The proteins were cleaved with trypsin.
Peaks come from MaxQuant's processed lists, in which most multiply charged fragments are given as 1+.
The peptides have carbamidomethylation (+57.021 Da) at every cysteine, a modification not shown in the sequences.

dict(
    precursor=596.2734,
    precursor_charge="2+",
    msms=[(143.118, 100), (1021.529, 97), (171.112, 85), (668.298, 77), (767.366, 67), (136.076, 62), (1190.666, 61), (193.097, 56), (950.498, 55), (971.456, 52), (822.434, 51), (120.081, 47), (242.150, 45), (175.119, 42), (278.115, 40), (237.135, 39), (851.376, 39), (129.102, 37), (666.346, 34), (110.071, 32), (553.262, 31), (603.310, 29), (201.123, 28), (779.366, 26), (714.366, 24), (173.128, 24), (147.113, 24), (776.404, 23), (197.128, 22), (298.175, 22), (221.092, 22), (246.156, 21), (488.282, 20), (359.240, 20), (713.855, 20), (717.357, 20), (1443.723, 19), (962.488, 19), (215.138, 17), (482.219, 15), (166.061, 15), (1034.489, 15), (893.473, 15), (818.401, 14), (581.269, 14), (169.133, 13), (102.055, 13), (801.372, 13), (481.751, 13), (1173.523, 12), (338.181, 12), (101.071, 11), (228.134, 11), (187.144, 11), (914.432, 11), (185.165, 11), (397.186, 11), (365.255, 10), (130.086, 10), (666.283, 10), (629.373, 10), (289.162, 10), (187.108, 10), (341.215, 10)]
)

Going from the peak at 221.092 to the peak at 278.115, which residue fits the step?
Subtraction gives 57.023, which matches the residue mass of glycine (G) (57.021).

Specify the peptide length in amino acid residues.
It has 10 residues.

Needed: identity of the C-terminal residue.
Arginine (R)

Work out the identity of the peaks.
175.119 [y1]; 289.162 [y2]; 581.269 [y4]; 668.298 [y5]; 767.366 [y6]; 914.432 [y7]; 971.456 [y8]; 221.092 [b2]; 278.115 [b3]; 193.097 [a2]; 102.055 [immonium E]; 120.081 [immonium F]; 136.076 [immonium Y]

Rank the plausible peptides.
GYGFVSYENR (confident)